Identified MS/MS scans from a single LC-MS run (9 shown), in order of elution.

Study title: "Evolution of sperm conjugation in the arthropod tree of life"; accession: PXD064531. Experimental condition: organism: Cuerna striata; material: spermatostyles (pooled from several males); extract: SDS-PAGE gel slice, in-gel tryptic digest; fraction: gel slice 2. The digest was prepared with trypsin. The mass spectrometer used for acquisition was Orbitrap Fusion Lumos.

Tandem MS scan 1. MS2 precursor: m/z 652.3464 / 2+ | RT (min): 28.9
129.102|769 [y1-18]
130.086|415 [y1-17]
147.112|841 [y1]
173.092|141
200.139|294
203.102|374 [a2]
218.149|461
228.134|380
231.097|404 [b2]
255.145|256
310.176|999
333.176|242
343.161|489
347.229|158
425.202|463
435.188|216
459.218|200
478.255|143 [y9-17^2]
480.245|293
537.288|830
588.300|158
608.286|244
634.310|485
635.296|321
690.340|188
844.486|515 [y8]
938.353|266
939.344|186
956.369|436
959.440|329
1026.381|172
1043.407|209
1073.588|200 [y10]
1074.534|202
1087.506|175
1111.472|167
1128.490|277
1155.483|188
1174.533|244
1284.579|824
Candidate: TETQGDKLNAVK
Estimated confidence: 85%
Close rivals: other (15%)
Precursor mass error: +0.2 ppm; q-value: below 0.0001; Protein match: protein-tyrosine-phosphatase (g.37799, A0A1B6FLS9); Location: 430-441; Residues the ladder does not order: T1-E2, T3-Q4, G5-V11

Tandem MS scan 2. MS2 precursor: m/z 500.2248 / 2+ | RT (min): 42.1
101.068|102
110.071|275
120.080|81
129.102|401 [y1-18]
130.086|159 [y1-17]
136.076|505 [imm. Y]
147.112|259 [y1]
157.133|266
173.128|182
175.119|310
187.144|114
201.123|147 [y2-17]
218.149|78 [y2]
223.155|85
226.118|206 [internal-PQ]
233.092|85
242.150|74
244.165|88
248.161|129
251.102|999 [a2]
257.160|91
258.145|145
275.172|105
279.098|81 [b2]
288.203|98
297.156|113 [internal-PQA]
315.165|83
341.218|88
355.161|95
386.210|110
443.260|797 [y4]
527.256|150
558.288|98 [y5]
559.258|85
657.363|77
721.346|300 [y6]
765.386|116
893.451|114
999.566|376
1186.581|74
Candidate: DYYDPQAK
Estimated confidence: 99%
Close rivals: none
Precursor mass error: +0.5 ppm; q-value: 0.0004; Protein match: Piwi domain-containing protein (g.29733, A0A1B6F8K3); Location: 261-268; Residues the ladder does not order: D1-Y2, P5-Q6

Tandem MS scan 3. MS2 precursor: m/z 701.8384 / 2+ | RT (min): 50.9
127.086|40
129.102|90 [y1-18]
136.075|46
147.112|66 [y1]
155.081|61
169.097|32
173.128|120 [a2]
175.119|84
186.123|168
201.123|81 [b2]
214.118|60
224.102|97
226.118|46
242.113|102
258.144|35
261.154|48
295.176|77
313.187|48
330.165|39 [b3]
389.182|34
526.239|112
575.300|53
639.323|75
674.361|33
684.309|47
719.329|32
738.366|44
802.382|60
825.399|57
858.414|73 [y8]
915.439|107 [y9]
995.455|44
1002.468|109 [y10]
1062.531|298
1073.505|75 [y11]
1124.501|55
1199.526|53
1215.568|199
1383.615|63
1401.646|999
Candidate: SLEASGPEDEAGIK
Estimated confidence: 90%
Close rivals: none
Precursor mass error: -0.1 ppm; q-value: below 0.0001; Protein match: palmitoyl-protein hydrolase (g.26351, A0A1B6GVW1); Location: 72-85; Residues the ladder does not order: S1-L2, P7-I13

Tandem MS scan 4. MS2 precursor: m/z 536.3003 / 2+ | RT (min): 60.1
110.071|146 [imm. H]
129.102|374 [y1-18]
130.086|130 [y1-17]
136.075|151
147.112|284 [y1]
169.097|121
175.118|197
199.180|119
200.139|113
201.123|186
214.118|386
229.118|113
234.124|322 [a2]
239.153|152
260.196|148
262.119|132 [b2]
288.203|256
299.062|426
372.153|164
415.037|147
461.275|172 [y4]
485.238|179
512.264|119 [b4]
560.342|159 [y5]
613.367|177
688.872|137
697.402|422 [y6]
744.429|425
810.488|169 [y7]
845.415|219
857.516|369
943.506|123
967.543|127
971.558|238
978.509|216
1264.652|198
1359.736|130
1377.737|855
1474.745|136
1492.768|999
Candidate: NFLHVLSNK
Estimated confidence: 99%
Close rivals: none
Precursor mass error: -1.1 ppm; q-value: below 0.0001; Residues the ladder does not order: N1-F2, L6-N8

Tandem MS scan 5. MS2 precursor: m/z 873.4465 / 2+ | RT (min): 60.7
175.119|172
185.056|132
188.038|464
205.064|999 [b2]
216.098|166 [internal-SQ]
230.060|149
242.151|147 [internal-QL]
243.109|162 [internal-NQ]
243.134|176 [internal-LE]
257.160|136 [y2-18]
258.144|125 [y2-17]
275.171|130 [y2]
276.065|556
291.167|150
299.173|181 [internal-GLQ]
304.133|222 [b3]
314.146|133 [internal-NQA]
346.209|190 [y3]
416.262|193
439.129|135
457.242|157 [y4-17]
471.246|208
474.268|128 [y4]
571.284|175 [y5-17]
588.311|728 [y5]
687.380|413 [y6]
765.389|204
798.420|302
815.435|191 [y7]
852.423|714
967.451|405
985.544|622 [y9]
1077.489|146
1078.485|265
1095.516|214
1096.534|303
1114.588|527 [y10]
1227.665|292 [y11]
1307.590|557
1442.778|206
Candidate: GM(+15.99)VSQLEGLQVNQAQK
Estimated confidence: 99%
Close rivals: none
Precursor mass error: +0.4 ppm; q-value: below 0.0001; Residues the ladder does not order: G1-M2, S4-Q5, G8-L9, Q15-K16

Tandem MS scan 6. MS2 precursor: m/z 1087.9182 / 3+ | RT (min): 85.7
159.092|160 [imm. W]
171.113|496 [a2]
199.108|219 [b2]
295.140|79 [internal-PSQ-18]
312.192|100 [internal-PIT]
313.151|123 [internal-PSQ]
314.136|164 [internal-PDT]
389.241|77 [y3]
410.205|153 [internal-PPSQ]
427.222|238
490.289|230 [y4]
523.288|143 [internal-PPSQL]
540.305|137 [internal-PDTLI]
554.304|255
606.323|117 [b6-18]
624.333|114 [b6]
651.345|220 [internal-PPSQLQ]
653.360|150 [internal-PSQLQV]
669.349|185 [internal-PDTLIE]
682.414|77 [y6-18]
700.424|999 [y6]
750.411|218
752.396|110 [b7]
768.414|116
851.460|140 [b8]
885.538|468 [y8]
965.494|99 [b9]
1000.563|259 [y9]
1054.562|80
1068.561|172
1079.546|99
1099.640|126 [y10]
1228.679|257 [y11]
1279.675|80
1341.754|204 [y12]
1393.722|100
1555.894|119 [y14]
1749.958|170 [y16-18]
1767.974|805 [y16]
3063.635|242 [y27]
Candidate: TPPSQLQVNQSWKPDTLIEVDGKPITLEK
Estimated confidence: 99%
Close rivals: none
Precursor mass error: +1.1 ppm; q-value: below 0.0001; Residues the ladder does not order: T1-P2, P3-L6, Q10-K13, P14-D15, T16-L17, G22-K23, P24-I25, L27-K29

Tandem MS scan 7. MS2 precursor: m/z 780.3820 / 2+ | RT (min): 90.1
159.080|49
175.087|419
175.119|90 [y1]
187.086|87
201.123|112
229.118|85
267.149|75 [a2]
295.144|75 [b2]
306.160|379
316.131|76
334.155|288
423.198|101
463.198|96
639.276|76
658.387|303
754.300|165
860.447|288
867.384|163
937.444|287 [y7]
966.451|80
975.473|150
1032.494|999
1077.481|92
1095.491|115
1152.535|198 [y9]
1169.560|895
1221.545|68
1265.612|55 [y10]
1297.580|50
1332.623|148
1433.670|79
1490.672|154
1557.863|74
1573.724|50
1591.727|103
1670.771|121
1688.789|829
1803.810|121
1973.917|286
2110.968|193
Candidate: FFISQPEYMELR
Estimated confidence: 90%
Close rivals: none
Precursor mass error: +0.3 ppm; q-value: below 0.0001; Protein match: Piwi domain-containing protein (g.29733, A0A1B6F8K3); Location: 564-575; Residues the ladder does not order: S4-Q5, P6-L11
Further peaks fit a co-eluting peptide: FWEVISDEHGIDPTGTYHGDSDLQLER (4+), giving 334.155 is b2 | 463.198 is b3 | 658.387 is y5 | 860.447 is y7 | 975.473 is y8 | 1032.494 is y9 | 1169.560 is y10 | 1332.623 is y11 | 1433.670 is y12 | 1591.727 is y14 | 1688.789 is y15 | 1803.810 is y16 | 1973.917 is y18 | 2110.968 is y19

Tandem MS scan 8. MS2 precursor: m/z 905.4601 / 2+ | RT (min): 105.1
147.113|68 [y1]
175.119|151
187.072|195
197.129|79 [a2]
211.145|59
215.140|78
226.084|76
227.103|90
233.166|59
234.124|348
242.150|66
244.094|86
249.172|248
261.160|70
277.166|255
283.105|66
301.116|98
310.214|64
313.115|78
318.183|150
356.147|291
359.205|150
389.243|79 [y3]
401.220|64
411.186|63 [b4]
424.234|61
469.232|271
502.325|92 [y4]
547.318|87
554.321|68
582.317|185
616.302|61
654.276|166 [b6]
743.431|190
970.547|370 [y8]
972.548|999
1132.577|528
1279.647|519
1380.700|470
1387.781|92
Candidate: (-17.03)-QLGENESVPEEILLEK
Estimated confidence: 90%
Close rivals: none
Precursor mass error: +0.7 ppm; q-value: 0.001; Protein match: Ropporin-1-like protein (g.24510, A0A1B6FFD7); Location: 84-99; Residues the ladder does not order: Q1-E4, N5-E6, S7-V8, P9-I12, L14-E15
Further peaks fit a co-eluting peptide: LGFLTFC(+57.02)PTNLGTTIR (2+), giving 175.119 is y1 | 318.183 is b3 | 547.318 is y5 | 972.548 is y9 | 1132.577 is y10 | 1279.647 is y11 | 1380.700 is y12

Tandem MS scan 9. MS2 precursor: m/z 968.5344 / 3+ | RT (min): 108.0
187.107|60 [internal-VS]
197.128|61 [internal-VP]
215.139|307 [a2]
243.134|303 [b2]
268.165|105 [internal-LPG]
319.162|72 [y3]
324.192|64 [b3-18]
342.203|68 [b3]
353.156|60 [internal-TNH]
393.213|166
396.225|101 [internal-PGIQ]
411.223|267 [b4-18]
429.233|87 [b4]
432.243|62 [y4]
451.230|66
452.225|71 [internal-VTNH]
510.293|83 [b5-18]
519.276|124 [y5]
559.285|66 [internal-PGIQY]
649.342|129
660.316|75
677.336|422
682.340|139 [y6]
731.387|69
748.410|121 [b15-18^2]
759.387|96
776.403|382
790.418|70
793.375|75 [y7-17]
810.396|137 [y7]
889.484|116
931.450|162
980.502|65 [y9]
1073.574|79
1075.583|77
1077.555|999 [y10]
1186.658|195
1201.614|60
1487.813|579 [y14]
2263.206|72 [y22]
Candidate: ELVSVLPGAVTNHVPSLIPGIQYSLGDK
Estimated confidence: 90%
Close rivals: none
Precursor mass error: +0.3 ppm; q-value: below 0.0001; Protein match: Uncharacterized protein (g.33672, A0A1B6EQ30); Location: 459-486; Residues the ladder does not order: E1-L2, V5-L6, P7-V14, P15-I18, G20-I21, G26-K28